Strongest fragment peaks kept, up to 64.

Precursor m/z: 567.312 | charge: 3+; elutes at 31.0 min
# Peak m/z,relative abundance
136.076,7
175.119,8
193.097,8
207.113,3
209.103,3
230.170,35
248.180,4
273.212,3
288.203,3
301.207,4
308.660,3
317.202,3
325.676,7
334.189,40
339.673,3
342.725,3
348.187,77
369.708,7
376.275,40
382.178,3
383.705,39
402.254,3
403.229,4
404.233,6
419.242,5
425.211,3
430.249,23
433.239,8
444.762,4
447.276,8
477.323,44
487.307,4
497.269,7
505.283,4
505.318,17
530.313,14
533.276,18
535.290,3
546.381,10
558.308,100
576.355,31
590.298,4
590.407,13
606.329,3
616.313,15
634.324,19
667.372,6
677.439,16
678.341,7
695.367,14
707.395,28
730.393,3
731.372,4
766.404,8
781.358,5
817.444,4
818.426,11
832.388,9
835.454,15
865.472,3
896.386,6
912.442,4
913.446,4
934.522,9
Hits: {"[+229.1629]-AEQHAVQMAEK[+229.1629]": 0.99}
PTMs: a TMT 6/10/11-plex tag on the N-terminus and a TMT 6/10/11-plex tag on K11
Molecular formula: C67[13C]8H124N18[15N]2O22S
Cleavages seen: 10 of 10
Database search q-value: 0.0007
Source protein: Golgin-245 (Golgin245, Q9W1R3)
Protein positions: 1182-1192
Species: Drosophila melanogaster
Precursor neutral mass: 1698.914 Da
Order taken from the database: none
Marked peaks: b3 558.308, b4++ 348.187, y1 376.275, b5++ 383.705, cleaved tag 230.170, y3 576.355, y4 707.395, b2 430.249, y2 505.318, y5 835.454, a3 530.313, b4 695.367, y5-NH3 818.426, y6 934.522, b6++ 433.239, b5 766.404, b7++ 497.269, b4-NH3 678.341, a4 667.372, b1 301.207, y2-H2O 487.307, y5-H2O 817.444, a2 402.254, b6 865.472, b4-NH3++ 339.673, internal HA 209.103, a1 273.212

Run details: This one is from Drosophila melanogaster. The sample: run type: fraction series; strain: w1118; material: thorax (skeletal muscle), male; mixed conditions: age 1 week and 8 weeks; fraction: 7. Enzymatic digestion was performed using trypsin. Note that the data were acquired on Orbitrap Fusion with HCD fragmentation.